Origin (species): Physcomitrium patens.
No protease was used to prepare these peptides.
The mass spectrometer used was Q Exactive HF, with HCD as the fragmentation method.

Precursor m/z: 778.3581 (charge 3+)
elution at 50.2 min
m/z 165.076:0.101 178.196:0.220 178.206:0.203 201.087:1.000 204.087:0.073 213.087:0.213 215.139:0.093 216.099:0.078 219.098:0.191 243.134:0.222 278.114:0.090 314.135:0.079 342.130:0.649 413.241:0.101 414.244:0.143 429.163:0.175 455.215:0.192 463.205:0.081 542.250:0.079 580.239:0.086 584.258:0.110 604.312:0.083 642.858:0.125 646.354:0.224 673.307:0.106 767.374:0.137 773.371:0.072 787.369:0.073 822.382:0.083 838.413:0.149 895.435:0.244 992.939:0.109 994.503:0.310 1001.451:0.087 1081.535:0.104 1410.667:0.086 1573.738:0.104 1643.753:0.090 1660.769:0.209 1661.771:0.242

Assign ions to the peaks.
y2-18 201.09 | int PDE 342.13 | b9 994.50 | b8 895.44 | b15 M+1 1661.77 | int EL 243.13 | int PD 213.09 | b15 1660.77 | int PDEL 455.22 | y2 219.10 | int SPDE 429.16 | b7 838.41 | b6 767.37 | int PDELE 584.26 | b18-17(2+) 992.94 | y6 673.31 | b14 1573.74 | b10 1081.54 | int EL-28 215.14 | b15-17 1643.75 | int NY 278.11 | b18(2+) 1001.45 | b13 1410.67 | b5 604.31 | b15-17(2+) 822.38 | int TN 216.10 | b14(2+) 787.37

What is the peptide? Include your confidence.
FDKVNYAGVSTNNYSPDELEA, probability 0.99

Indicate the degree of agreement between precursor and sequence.
Theory gives m/z 778.3571; the error is then +1.3 ppm.

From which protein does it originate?
Uncharacterized protein (LOC112273668, A0A2K1ITG5), residues 171 to 191 (shared; other genes: 1).

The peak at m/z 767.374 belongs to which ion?
m/z 767.374, ion b6, the first 6 residues (FDKVNY), charge 1+.

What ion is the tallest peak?
m/z 201.087, ion y2-18, the last 2 residues (EA), charge 1+ after loss of water.